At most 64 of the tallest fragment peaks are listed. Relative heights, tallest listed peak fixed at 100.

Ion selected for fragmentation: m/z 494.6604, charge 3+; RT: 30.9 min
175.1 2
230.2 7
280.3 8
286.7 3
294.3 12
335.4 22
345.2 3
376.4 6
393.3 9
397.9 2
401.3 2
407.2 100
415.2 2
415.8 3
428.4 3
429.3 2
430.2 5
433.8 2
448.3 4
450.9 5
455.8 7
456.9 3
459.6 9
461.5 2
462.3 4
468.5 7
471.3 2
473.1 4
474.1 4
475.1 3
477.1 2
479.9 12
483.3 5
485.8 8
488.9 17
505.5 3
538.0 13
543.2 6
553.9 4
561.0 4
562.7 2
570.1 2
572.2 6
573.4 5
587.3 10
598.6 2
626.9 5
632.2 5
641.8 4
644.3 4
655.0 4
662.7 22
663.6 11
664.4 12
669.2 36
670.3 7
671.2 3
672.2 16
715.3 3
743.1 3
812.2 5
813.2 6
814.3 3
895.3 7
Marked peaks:
- 572.2: y3 +PVK(tmt)
- 669.2: y4 +P
- 335.4: y4 2+
- 895.3: y6 +PE
- 587.3: b1 +(tmt)-K(tmt)
- 294.3: b1 2+
- 407.2: b3 2+ +PE
- 455.8: b4 2+ +P
- 670.3: y4 13C
Top candidate: (tmt)-K(tmt)PEPPVK(tmt) - highly likely, 95%
Formula: C61[13C]12H123N12[15N]3O16; Calculated mass: 1480.9586 Da; Intensity explained: 41%; Protein: ATPase MORC2A (Morc2a, Q69ZX6); Protein positions: 720-726; Taxon: Mus musculus; Measured neutral mass: 1480.959 Da

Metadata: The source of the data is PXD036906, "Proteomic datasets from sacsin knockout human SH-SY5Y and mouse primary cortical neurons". The sample comes from Mus musculus. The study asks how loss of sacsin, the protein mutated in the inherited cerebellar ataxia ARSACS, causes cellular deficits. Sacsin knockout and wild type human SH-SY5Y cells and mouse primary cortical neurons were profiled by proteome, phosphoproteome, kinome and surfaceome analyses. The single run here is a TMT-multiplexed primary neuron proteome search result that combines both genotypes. Proteolysis was carried out with trypsin. Acquired with CID fragmentation. Fragment m/z values are accurate only to about 0.5.